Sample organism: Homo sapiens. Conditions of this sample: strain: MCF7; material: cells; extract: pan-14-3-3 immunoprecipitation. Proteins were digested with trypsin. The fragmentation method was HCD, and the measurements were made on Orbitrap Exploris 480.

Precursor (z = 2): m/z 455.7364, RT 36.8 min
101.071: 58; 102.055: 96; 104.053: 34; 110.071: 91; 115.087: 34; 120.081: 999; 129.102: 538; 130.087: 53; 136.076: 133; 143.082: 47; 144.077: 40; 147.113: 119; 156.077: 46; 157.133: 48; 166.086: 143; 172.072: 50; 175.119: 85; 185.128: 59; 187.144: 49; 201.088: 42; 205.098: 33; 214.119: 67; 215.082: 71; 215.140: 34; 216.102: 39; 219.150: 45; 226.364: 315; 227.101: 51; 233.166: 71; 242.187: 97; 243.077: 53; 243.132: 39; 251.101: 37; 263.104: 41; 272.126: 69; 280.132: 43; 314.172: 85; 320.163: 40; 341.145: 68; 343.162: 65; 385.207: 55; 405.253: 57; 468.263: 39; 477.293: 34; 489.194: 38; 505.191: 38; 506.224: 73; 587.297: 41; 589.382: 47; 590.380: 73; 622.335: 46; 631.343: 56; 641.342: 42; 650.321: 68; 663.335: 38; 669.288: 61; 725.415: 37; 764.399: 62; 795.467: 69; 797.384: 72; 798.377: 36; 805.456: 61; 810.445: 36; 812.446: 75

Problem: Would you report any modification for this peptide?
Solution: No reportable modification.

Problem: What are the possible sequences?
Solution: IKYPENF [95%]

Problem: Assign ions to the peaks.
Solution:
- 102.055: imm(E)
- 120.081: imm(F)
- 136.076: imm(Y)
- 166.086: y1+
- 242.187: b2+
- 263.104: y2-NH3+
- 280.132: y2+
- 341.145: int. PEN
- 405.253: b3+
- 489.194: y4-NH3+
- 506.224: y4+
- 631.343: b5+
- 669.288: y5+
- 797.384: y6+

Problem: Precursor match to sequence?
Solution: The calculated m/z is 455.7371, so the error is -1.5 ppm.

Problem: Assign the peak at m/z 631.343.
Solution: m/z 631.343 represents b5+, namely the first 5 residues (IKYPE), charge 1+.

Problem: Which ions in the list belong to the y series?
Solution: y1, y2, y4, y5 and y6.